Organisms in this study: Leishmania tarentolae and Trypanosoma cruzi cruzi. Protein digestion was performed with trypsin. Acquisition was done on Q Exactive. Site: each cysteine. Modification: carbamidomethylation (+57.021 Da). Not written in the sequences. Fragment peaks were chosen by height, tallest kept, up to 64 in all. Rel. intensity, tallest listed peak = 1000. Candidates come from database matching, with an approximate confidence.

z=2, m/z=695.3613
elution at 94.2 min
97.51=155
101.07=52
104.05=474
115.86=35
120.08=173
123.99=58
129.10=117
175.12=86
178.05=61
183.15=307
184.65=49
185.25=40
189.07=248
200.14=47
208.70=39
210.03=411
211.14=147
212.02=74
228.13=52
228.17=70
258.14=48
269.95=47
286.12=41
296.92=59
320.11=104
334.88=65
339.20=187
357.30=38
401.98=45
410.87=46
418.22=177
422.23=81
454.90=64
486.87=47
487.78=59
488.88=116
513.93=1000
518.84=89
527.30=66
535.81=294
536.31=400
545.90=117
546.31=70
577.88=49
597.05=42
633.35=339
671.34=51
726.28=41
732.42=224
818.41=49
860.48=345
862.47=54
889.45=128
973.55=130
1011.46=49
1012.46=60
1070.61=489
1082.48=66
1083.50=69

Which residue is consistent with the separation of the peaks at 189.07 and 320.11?
The difference is 131.04, which corresponds to methionine (M), residue mass 131.04.

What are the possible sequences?
MGMPIQVSKGWR (high)

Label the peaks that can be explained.
  101.07 immonium Q
  104.05 immonium M
  175.12 y1
  189.07 b2
  286.12 internal GMP
  320.11 b3
  339.20 internal PIQ
  418.22 y3
  527.30 y9-NH3++
  535.81 y9++
  546.31 y4
  633.35 y5
  732.42 y6
  860.48 y7
  973.55 y8
  1070.61 y9

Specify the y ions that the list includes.
y1, y3, y4, y5, y6, y7, y8 and y9.